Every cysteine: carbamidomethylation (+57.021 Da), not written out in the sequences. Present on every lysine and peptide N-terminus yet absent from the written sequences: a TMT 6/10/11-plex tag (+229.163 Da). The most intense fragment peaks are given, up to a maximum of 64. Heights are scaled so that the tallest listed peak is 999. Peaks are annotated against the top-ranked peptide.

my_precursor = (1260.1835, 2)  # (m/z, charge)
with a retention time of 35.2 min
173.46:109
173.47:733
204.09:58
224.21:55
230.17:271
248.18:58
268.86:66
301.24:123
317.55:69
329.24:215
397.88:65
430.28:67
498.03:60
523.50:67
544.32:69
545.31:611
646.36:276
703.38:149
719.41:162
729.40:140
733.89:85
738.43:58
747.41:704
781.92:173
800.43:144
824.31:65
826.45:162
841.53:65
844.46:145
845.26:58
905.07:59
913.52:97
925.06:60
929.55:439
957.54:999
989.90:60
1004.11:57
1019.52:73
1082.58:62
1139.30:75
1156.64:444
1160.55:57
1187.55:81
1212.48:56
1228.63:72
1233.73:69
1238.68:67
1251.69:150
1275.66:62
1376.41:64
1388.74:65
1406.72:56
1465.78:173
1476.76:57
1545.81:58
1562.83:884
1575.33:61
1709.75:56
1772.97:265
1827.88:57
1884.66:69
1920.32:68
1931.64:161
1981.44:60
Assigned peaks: 544.32 (y5), 841.53 (y8 +ALI), 1156.64 (y10 +WE), 1465.78 (y13 +PPD), 1562.83 (y14 +P), 781.92 (y14++), 1772.97 (y16 +PI), 329.24 (b1 +V), 430.28 (b2 +T), 545.31 (b3 +D), 646.36 (b4 +T), 747.41 (b5 +T), 844.46 (b6 +P), 957.54 (b7 +I), 1545.81 (y14-NH3), 729.40 (b5-H2O), 826.45 (b6-H2O), 301.24 (a1), 719.41 (a5), 929.55 (a7), 230.17 (intact tag)
Candidates:
  VTDTTPIPPPDWEALIGQIAR (confident, 99%)
Modified residues: only the fixed ones
Calculated mass: 2518.3634 Da
Precursor mass error: -4.4 ppm
Bond coverage: 11 of 20
Protein's organism: Chaetomium thermophilum
Neutral mass: 2518.352 Da
Order taken from the database: P9-D11, W12-E13, A14-I16, G17-R21

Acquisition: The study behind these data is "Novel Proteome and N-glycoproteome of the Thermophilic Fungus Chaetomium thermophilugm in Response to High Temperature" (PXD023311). This one is from Thermochaetoides thermophila. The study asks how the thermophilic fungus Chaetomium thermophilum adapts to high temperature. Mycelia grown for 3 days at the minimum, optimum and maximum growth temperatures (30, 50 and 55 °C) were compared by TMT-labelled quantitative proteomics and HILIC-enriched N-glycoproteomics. Recorded for this sample: strain: CGMCC 3.17990; material: mycelium; medium: CCM medium; time: 3 days growth; temperature: 30, 50 and 55 °C mixed in one TMT set; fraction: 10. Digest: trypsin. The mass spectrometer used was Q Exactive Plus, with HCD as the fragmentation method.